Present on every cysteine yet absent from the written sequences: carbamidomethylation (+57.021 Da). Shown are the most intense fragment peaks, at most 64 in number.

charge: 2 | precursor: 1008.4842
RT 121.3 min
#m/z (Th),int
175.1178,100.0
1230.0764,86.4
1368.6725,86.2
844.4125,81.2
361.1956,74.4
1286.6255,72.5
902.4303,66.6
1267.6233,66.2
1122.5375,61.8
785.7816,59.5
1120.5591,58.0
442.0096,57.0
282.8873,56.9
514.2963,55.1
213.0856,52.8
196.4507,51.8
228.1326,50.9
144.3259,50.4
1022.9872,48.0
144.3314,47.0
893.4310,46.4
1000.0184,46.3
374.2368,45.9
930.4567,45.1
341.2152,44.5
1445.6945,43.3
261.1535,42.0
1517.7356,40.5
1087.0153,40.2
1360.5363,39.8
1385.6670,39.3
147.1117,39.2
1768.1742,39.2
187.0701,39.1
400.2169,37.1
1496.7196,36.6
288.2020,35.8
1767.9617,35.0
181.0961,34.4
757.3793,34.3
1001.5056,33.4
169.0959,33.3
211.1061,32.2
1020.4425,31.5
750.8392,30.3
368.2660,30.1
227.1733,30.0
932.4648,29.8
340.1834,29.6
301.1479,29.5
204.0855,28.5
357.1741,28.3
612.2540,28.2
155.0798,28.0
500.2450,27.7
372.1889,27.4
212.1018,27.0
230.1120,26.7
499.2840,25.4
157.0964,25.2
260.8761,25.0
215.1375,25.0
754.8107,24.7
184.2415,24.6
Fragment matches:
m/z 175.1178: y1
m/z 288.2020: y2
m/z 514.2963: y4
m/z 757.3793: y6
m/z 844.4125: y7
m/z 1120.5591: y9
m/z 1267.6233: y10
m/z 1368.6725: y11
m/z 1496.7196: y12
m/z 187.0701: b2
m/z 357.1741: b4
m/z 400.2169: y3-17
m/z 340.1834: int(PEI)
Proposed peptide: GEIGYQTFLYSNEPEIR
ID confidence: 99%
Elemental formula: C91H134N22O30
Calculated monoisotopic mass: 2014.9636 Da
Precursor mass error: -4.8 ppm
Backbone bonds with an ion: 11 of 16
Species: Sparus aurata
Precursor neutral mass: 2014.954 Da
Residues whose order the peaks leave open: G1-E2, I3-G4, L9-Y10, N12-E13, P14-E15
Apparently also in the isolation window: KGDVVECQIDQLGSIINK [z=2] - y1 147.1117, y2 261.1535, b3 301.1479, y3 374.2368, b5 499.2840, b12 1385.6670

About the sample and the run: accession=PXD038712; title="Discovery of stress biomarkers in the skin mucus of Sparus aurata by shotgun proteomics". This sample is of Sparus aurata origin. Sample details: material: skin mucus; treatment: hypoxia. Digestion protease: trypsin. The measurements were made on Q Exactive.